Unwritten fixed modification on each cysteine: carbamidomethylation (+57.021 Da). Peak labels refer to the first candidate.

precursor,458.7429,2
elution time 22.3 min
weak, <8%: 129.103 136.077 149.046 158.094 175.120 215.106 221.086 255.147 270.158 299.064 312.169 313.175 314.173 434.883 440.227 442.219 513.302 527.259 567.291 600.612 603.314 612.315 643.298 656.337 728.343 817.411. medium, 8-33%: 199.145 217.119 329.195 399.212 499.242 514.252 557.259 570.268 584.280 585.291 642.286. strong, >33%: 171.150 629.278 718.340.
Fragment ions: 175.120: y1 +R | 329.195: y3 +PG | 158.094: y1-NH3 | 312.169: y3-NH3 | 499.242: b4-H2O | 570.268: b5-H2O
Possible sequences:
1) [+42.0106]-RFGNAPGR [fairly high]
Modified residues: acetylation on the N-terminus
Calculated monoisotopic mass: 915.4675 Da
Precursor error: +4.1 ppm
Matched intensity: 16%
Neutral mass: 915.471 Da
Order taken from the database: R1-A5, P6-G7

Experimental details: The biological source of the sample is Homo sapiens. Fragmentation method: HCD.